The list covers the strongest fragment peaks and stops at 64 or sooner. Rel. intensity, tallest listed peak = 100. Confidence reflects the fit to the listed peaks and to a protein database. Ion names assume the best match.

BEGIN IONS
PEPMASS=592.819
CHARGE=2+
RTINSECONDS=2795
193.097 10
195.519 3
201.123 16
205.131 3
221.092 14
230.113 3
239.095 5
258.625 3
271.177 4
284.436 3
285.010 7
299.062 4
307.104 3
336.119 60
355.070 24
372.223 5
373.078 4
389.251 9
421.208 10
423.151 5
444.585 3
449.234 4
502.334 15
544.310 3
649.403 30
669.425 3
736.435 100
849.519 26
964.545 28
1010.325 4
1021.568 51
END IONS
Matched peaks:
y3+ 389.25
y4+ 502.33
y5+ 649.40
y6+ 736.44
y7+ 849.52
y8+ 964.55
y9+ 1021.57
b2+ 221.09
b3+ 336.12
y2-NH3+ 271.18
y3-NH3+ 372.22
a2+ 193.10
IS internal 201.12
Potential peptides:
- YGDISFLTLR (confidence 0.99)
Theoretical neutral mass: 1183.6237 Da | Protein match: Peptidase, M16 family (CT1548, Q8KC77) | Position in protein: 941-950 | Organism: Chlorobaculum tepidum | Precursor neutral mass: 1183.623 Da | Residues the ladder does not order: T8-R10

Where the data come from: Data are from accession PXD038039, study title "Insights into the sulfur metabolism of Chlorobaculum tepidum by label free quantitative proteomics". The sample derives from Chlorobaculum tepidum TLS. Sample details: material: extracellular sulfur globules; time: 20 hours post incubation. Digestion enzyme: trypsin. Fragmentation | HCD.